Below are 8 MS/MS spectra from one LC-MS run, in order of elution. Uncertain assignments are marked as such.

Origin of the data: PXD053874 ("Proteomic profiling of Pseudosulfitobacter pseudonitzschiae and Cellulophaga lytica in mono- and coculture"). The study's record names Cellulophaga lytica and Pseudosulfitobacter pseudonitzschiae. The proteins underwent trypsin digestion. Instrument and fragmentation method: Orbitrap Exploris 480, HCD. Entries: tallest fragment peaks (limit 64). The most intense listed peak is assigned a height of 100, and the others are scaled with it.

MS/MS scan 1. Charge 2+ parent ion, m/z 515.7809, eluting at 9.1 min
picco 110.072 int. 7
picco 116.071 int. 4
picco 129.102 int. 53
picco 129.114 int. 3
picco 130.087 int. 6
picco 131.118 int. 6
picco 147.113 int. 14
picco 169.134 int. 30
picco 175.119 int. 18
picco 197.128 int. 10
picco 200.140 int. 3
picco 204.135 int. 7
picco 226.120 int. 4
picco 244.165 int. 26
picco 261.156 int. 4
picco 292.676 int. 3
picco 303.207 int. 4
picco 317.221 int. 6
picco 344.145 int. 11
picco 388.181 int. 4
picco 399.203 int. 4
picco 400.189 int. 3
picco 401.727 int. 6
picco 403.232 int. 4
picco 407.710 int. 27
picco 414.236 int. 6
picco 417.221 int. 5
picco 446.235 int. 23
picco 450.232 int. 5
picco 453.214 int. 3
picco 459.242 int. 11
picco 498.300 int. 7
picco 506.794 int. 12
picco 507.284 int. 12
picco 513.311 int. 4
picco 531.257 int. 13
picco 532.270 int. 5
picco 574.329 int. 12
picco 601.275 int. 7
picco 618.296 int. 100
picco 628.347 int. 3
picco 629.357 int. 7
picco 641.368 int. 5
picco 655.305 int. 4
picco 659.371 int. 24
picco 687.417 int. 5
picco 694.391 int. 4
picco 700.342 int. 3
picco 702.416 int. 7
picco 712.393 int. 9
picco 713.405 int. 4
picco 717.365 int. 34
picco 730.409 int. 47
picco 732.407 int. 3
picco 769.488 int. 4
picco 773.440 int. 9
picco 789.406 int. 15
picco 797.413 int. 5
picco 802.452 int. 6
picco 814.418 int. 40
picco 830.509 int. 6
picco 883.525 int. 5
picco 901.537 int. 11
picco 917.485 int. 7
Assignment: IDDIKPSSR, high
Fragment ions:
y1: 175.119
y4: 446.235
y5: 574.329
y6: 687.417
y7: 802.452
y7^2: 401.727
y8: 917.485
y8^2: 459.242
b3: 344.145
y8-H2O^2: 450.232
imm. R: 129.114
Apparently also in the isolation window: KLTTSAGAPVSNNQR [z=3] - y3 417.221, y5 618.296, b7 659.371, y6 717.365, b8 730.409, y7 814.418

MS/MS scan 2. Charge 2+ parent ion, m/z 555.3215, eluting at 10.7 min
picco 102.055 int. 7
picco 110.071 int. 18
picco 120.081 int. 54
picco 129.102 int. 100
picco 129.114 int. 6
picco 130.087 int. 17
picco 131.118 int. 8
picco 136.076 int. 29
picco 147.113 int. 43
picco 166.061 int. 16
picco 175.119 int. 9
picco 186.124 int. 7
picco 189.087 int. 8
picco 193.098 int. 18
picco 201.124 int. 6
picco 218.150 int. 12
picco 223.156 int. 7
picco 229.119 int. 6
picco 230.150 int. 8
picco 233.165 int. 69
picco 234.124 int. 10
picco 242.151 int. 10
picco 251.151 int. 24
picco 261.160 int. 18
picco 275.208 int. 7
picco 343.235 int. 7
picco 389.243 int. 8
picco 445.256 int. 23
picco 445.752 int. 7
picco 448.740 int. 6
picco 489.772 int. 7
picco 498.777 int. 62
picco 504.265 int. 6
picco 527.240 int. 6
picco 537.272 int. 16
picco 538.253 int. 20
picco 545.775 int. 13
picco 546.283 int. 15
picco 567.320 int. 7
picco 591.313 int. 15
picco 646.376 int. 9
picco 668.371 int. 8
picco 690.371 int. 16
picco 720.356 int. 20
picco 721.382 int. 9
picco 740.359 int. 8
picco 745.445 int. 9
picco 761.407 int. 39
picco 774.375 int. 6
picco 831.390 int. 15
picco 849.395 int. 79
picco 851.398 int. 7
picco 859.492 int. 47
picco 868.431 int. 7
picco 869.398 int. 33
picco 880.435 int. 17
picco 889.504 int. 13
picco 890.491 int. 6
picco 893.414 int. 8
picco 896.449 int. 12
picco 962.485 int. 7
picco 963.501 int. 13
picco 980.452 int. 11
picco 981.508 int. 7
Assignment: IHNKLDLEK, high
Fragment ions:
y1: 147.113
y3: 389.243
y4: 504.265
y6: 745.445
y7: 859.492
y8^2: 498.777
b2: 251.151
y1-H2O: 129.102
y1-NH3: 130.087
y8-H2O^2: 489.772
a2: 223.156
imm. E: 102.055
imm. H: 110.071
Apparently also in the isolation window: FIEEGNTTAK [z=2] - y2 218.150, b2 261.160, y6 591.313, y7 720.356, y8 849.395, y9 962.485

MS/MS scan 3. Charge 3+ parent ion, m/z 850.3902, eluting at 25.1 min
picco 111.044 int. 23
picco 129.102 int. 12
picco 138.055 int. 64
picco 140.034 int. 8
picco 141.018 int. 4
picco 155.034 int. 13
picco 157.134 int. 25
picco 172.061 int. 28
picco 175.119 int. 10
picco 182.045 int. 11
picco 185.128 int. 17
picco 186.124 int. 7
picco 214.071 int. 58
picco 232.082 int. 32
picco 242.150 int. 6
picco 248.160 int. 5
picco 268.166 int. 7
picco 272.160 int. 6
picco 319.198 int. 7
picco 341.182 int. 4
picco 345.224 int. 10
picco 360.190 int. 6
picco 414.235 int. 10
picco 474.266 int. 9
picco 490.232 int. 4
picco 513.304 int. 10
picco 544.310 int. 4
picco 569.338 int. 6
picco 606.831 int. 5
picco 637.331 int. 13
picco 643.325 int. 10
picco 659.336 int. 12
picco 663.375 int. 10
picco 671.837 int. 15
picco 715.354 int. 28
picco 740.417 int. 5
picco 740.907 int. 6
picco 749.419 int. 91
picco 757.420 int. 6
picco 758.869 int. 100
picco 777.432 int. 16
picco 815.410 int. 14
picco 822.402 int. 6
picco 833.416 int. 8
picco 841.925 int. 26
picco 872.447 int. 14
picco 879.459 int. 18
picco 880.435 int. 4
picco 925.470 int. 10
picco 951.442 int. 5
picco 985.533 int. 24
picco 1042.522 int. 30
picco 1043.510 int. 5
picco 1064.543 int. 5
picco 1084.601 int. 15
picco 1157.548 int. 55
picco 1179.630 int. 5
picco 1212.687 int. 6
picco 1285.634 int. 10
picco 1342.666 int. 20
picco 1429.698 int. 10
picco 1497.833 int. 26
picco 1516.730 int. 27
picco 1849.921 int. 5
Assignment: no confident match
Several fragments fit a peptide of similar m/z: AISSGKDYELYEAVR [z=2] - y1 175.119, b2 185.128, b3 272.160, y3 345.224, y4 474.266, b6 544.310, y5 637.331, b7 659.336, b8 822.402, y7 879.459, b9 951.442, y8 1042.522, y9 1157.548, y10 1285.634, y11 1342.666, y12 1429.698, y13 1516.730

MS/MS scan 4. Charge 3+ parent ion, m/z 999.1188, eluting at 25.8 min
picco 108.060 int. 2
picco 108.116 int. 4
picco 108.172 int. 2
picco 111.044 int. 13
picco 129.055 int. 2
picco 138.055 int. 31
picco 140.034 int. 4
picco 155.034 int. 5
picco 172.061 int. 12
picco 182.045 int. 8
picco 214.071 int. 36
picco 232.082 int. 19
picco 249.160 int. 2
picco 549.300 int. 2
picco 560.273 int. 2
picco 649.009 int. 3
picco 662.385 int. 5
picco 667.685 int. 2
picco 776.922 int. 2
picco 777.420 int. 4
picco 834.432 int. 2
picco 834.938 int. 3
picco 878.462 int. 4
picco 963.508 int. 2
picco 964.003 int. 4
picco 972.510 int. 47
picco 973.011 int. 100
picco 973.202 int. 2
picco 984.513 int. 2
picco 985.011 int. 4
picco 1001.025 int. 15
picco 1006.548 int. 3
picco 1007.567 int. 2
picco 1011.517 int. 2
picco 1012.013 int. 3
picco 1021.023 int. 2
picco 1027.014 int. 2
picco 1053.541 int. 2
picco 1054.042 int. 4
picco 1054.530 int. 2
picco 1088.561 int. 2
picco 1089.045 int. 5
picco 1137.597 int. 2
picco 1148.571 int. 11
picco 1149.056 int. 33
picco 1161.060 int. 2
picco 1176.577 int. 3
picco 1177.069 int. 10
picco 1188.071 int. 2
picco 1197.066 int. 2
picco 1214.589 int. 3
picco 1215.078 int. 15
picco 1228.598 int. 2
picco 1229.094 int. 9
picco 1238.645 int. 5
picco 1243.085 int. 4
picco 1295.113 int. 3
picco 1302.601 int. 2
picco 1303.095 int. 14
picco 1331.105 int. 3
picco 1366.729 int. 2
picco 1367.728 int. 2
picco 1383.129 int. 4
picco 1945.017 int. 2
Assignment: unidentified

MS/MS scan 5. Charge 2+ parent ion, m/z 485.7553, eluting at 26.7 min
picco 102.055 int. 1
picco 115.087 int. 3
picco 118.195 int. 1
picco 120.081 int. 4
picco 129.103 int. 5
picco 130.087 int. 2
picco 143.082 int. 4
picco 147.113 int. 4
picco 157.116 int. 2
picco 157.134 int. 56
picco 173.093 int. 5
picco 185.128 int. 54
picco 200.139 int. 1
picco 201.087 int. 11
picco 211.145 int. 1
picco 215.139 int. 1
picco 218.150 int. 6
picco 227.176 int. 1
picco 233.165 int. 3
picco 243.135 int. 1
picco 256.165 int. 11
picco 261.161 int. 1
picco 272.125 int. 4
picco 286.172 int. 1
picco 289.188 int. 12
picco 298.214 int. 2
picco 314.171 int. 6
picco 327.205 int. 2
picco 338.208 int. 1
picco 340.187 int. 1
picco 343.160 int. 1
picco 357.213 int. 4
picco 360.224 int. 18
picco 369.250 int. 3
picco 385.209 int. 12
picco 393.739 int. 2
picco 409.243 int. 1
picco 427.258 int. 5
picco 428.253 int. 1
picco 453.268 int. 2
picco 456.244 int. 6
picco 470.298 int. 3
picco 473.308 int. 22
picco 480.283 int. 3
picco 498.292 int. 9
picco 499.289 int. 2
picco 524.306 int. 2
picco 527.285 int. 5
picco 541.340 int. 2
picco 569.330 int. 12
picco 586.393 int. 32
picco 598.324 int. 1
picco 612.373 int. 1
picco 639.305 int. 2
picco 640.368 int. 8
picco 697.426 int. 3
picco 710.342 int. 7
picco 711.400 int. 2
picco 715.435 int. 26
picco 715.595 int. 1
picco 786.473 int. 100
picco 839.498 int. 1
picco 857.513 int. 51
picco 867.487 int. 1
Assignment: LFAFSNGSK, very low
Fragment ions:
y1: 147.113
y6: 639.305
y7: 710.342
b2: 261.161
y1-H2O: 129.103
y1-NH3: 130.087
a2: 233.165
imm. F: 120.081

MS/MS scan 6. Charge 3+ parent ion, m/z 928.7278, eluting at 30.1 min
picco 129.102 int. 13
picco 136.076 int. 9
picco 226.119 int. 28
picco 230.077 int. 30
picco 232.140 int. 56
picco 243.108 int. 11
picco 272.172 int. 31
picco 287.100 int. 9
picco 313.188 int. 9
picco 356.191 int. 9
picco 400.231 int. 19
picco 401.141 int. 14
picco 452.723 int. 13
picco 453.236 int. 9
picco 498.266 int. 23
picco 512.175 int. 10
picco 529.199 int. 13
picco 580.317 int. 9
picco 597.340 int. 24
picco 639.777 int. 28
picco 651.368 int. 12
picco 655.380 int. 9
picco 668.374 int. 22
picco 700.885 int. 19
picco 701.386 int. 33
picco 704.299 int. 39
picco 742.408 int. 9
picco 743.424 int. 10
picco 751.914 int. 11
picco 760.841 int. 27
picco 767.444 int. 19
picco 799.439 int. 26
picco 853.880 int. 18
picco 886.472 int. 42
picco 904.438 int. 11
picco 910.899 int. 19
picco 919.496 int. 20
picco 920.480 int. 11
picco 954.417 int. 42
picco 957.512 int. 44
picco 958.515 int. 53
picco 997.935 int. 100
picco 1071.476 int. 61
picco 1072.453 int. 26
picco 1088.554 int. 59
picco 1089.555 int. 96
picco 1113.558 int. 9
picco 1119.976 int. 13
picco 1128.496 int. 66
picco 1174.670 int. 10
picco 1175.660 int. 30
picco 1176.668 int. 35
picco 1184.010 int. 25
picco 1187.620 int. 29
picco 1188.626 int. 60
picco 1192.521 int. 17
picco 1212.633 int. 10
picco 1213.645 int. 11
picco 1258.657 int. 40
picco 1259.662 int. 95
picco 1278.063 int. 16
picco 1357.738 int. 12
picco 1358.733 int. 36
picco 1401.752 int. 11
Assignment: none found

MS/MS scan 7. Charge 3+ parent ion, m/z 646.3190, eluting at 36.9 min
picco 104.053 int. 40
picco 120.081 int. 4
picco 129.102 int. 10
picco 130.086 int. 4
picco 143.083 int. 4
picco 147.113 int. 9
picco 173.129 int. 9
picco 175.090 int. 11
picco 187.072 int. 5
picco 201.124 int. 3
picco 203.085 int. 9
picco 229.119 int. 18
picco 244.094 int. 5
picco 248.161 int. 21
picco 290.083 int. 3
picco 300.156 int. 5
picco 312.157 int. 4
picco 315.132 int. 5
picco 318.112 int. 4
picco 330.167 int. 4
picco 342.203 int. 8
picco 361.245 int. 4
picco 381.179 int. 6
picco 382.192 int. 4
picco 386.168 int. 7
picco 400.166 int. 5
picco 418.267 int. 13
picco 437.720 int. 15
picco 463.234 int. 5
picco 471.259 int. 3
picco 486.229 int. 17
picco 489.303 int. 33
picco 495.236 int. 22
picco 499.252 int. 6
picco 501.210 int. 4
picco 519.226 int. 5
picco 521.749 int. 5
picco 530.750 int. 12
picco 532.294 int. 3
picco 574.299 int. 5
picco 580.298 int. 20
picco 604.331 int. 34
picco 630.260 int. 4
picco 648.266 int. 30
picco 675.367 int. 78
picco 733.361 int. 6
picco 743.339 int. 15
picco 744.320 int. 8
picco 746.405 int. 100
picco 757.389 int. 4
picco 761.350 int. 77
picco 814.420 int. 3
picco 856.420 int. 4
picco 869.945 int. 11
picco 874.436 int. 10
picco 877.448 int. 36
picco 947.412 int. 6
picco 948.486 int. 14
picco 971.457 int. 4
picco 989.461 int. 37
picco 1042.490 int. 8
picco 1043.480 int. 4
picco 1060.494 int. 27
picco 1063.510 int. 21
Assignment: no peptide assigned

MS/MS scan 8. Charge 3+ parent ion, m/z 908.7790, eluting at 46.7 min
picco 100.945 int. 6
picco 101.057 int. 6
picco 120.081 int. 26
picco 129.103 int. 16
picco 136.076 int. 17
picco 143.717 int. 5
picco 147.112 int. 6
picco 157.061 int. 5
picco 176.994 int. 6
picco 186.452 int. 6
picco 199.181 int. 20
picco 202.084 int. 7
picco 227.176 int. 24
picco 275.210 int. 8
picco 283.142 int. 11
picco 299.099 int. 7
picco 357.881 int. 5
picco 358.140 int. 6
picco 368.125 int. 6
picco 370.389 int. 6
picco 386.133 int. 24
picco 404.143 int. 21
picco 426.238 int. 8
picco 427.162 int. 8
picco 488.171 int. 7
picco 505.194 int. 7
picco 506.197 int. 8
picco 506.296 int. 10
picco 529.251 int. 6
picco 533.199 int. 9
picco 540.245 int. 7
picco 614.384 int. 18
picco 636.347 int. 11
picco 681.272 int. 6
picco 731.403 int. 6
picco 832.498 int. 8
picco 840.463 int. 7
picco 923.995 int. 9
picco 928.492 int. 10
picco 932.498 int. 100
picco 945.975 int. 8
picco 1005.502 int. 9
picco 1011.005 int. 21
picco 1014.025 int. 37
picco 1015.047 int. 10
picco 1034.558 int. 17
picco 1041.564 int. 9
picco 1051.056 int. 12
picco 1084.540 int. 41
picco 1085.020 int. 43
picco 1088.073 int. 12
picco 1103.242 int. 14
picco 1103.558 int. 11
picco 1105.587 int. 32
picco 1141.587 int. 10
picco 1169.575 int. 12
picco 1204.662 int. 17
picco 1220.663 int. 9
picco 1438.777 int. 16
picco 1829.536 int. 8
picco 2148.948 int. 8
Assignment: not identified